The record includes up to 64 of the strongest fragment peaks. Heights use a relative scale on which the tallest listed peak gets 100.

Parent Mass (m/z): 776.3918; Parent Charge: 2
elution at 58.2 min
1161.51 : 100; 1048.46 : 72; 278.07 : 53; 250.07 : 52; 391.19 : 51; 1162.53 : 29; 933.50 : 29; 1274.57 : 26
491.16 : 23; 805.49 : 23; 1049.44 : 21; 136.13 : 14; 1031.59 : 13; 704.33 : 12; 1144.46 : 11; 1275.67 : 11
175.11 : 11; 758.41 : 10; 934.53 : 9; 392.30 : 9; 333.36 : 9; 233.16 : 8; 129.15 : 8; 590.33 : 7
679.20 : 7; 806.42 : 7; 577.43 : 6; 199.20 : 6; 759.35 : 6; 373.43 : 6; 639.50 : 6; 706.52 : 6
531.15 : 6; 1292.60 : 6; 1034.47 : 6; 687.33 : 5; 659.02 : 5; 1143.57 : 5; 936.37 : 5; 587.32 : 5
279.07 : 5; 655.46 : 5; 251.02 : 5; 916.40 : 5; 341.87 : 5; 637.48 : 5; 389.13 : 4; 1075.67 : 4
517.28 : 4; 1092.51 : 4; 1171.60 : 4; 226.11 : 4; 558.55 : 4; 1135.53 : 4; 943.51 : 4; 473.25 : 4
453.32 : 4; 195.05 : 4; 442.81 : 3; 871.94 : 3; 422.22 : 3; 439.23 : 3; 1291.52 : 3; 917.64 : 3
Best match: NYILDQTNVSASAR
Certainty: 99%
Modifications: none
Bond coverage: 10 of 13
Organism: Danio rerio
Neutral mass: 1550.769 Da
Residues whose order the peaks leave open: N1-Y2, S10-A11, S12-A13
Marked peaks: 136.13 immonium Y | 175.11 y1 | 250.07 a2 | 278.07 b2 | 333.36 y3 | 391.19 b3 | 392.30 b3 iso1 | 473.25 y5-H2O | 491.16 y5 | 590.33 y6 | 687.33 y7-NH3 | 704.33 y7 | 805.49 y8 | 806.42 y8 iso1 | 916.40 y9-NH3 | 933.50 y9 | 934.53 y9 iso1 | 1048.46 y10 | 1049.44 y10 iso1 | 1143.57 y11-H2O | 1144.46 y11-NH3 | 1161.51 y11 | 1162.53 y11 iso1 | 1274.57 y12 | 1275.67 y12 iso1

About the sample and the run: The sample is from Danio rerio. The sample: material: extracellular vesicles. Digestion of the proteins employed trypsin. Acquisition: HCD on LTQ Orbitrap. The fragment scans are low resolution (about ±0.5 m/z).